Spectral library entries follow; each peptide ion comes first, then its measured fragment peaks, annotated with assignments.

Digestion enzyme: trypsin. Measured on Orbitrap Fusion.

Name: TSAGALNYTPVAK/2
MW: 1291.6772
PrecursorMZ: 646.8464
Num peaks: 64
120.080 5
129.101 20 y1-H2O
130.085 9 y1-NH3
136.075 8 immonium Y
143.080 8
145.096 6
147.112 18 y1
155.080 8
157.133 5
159.076 9 int. SA
161.091 24 a2
171.075 36 b2-H2O
173.091 7
173.453 10
189.086 20 b2
197.129 6 int. PV
200.102 9 int. AGA
216.097 8 int. SAG
218.149 24 y2
224.101 6
242.112 40 b3-H2O
242.144 5
268.164 8 int. PVA
269.123 9
285.192 7
287.135 9 int. SAGA
299.134 11 b4-H2O
317.143 11 b4
317.217 5 y3
325.151 5
335.132 7
342.178 5
352.160 9
360.186 6 a5
370.171 25 b5-H2O
388.181 14 b5
414.270 92 y4
465.243 6
483.253 9 b6-H2O
501.262 9 b6
515.318 40 y5
552.810 5 y11^2
563.822 6
594.296 5
597.942 6
598.285 7 b7-NH3
638.316 9
678.382 42 y6
687.027 5
687.369 5
744.403 5
775.398 6 y7-NH3
778.371 5 b8
784.427 5
792.424 100 y7
805.419 6
805.768 6
880.379 7
888.469 6 y8-NH3
905.507 80 y8
916.478 6
976.545 16 y9
1033.567 55 y10
1104.604 28 y11
Match probability: 0.99